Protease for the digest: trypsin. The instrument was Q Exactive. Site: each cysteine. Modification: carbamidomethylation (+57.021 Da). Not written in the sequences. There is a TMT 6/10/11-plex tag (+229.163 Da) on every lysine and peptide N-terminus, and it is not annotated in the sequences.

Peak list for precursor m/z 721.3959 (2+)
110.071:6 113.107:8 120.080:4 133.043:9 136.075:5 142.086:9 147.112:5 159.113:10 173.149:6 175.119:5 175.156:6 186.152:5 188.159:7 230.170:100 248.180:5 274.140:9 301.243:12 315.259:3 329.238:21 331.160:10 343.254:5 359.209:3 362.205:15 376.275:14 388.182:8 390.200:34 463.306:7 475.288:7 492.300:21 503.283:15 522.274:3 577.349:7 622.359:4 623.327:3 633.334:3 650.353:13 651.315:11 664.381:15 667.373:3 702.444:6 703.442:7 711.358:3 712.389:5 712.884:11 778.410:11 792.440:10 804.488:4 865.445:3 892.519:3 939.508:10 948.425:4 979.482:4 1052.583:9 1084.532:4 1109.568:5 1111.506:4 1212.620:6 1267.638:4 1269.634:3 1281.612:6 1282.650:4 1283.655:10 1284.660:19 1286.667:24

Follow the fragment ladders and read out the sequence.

The neutral mass is 1440.777 Da for the 2+ precursor at m/z 721.3959.

Reading from the C-terminal end, the y series starts at water plus a proton (19.018):
y1 376.275: +357.257 = K(+229.16)
y2 463.306: +87.031 = S
y3 577.349: +114.043 = N
y4 664.381: +87.032 = S
y5 792.440: +128.059 = Q
y6 939.508: +147.068 = F
y7 1052.583: +113.075 = L/I
Gap from the last y ion to MH+: 389.20 = C(+57.02) with the terminal +229.16

The b-ion series, read from the N-terminus, with a start of 1.007 (one proton):
b1 390.200: +389.193 = C(+57.02) with the terminal +229.16
b2 503.283: +113.083 = L/I
b3 650.353: +147.070 = F
b4 778.410: +128.057 = Q
b5 865.445: +87.035 = S
b6 979.482: +114.037 = N
Whole peptide (MH+, less water) minus the last b ion: 444.29 = a gap (could be K(+229.16) + S, in either order)

The match is the peptide CLFQSNSK. Its calculated mass is 1440.780 Da. The steps do not tell L from I, so the letters chosen there are not shown by the ladders.

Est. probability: 99%
Annotated peaks: y1 +K at 376.275; y2 +S at 463.306; y3 +N at 577.349; y4 +S at 664.381; y5 +Q at 792.440; y6 +F at 939.508; y7 +L at 1052.583; b1 +C at 390.200; b2 +L at 503.283; b3 +F at 650.353; b4 +Q at 778.410; b5 +S at 865.445; b6 +N at 979.482; a1 at 362.205; a2 at 475.288; a3 at 622.359; precursor-H2O^2 at 712.389; precursor-NH3^2 at 712.884; imm(F) at 120.080; imm(C(cam)) at 133.043; whole tag at 230.170